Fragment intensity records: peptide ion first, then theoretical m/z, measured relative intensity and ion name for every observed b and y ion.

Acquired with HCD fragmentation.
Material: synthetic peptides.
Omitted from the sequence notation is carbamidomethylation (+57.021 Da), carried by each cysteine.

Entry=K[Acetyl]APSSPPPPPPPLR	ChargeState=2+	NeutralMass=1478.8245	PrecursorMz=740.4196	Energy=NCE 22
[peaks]
242.15; 0.180 b2
339.20; 0.010 b3
387.24; 0.020 y7^2
426.23; 0.040 b4
435.76; 0.030 y8^2
482.31; 0.010 y4
484.29; 0.480 y9^2
513.27; 0.250 b5
527.81; 0.040 y10^2
579.36; 0.030 y5
610.32; 0.040 b6
619.85; 1.000 y12^2
655.37; 0.030 y13^2
676.41; 0.040 y6
707.37; 0.030 b7
773.47; 0.060 y7
804.43; 0.020 b8
870.52; 0.140 y8
901.48; 0.020 b9
967.57; 0.670 y9
1054.60; 0.090 y10
1141.64; 0.020 y11
1238.69; 0.230 y12

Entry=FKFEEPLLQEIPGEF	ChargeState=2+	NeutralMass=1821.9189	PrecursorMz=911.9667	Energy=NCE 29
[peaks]
166.09; 0.020 y1
276.17; 0.030 b2
295.13; 0.030 y2
352.15; 0.040 y3
449.20; 1.000 y4
562.29; 0.040 y5
631.33; 0.010 b10^2
681.32; 0.050 b5
891.46; 0.040 b7
1004.55; 0.080 b8
1132.60; 0.040 b9
1142.61; 0.020 y10
1261.65; 0.160 b10
1374.73; 0.400 b11

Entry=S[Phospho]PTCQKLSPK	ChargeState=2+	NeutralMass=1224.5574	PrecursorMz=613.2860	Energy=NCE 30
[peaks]
147.11; 0.060 y1
244.17; 0.680 y2
265.06; 0.080 b2
331.20; 0.400 y3
366.11; 0.050 b3
430.74; 0.100 y7^2
444.28; 0.110 y4
481.26; 0.530 y8^2
529.79; 1.000 y9^2
572.38; 0.110 y5
700.44; 0.120 y6
860.47; 0.510 y7
895.37; 0.060 b7
961.51; 0.080 y8
982.41; 0.120 b8

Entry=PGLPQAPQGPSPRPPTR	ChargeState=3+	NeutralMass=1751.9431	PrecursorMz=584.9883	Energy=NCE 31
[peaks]
155.08; 0.230 b2
175.12; 0.020 y1
268.17; 0.130 b3
470.27; 0.020 y4
482.77; 0.020 y9^2
564.31; 0.020 b6
595.33; 0.250 y11^2
630.84; 0.210 y12^2
694.87; 0.130 y13^2
743.40; 1.000 y14^2
799.94; 0.020 y15^2
828.45; 0.110 y16^2

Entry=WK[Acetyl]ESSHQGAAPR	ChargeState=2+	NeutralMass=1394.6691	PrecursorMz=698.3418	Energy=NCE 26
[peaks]
175.12; 0.020 y1
272.17; 0.230 y2
343.21; 0.190 y3
357.19; 0.410 b2
471.27; 0.210 y5
486.23; 0.170 b3
520.25; 0.090 y10^2
599.33; 0.230 y6
605.30; 0.430 y11^2
736.38; 0.180 y7
797.36; 0.110 b6
823.42; 0.160 y8
910.45; 0.420 y9
925.42; 0.110 b7
1039.49; 1.000 y10
1053.47; 0.120 b9
1124.51; 0.190 b10
1209.60; 0.030 y11

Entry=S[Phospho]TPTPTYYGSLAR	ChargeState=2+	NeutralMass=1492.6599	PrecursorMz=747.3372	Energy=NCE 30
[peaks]
175.12; 0.040 y1
246.16; 0.020 y2
359.24; 0.020 y3
446.27; 0.020 y4
467.15; 0.020 b4
503.29; 0.130 y5
514.26; 0.560 y9^2
564.79; 0.070 y10^2
613.31; 0.280 y11^2
663.84; 0.010 y12^2
666.36; 0.190 y6
829.42; 0.150 y7
930.47; 0.080 y8
1027.52; 1.000 y9
1128.57; 0.550 y10
1225.62; 0.100 y11

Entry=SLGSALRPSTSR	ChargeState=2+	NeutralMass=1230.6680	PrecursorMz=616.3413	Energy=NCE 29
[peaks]
175.12; 0.780 y1
201.12; 0.430 b2
258.14; 0.180 b3
262.15; 0.070 y2
345.18; 0.100 b4
352.20; 0.040 y6^2
363.20; 0.030 y3
408.74; 0.050 y7^2
416.21; 0.100 b5
444.26; 0.040 y8^2
487.77; 0.070 y9^2
516.28; 0.190 y10^2
529.30; 0.080 b6
547.28; 1.000 y5
572.83; 0.070 y11^2
685.40; 0.370 b7
816.47; 0.020 y7
869.48; 0.030 b9
1057.56; 0.240 b11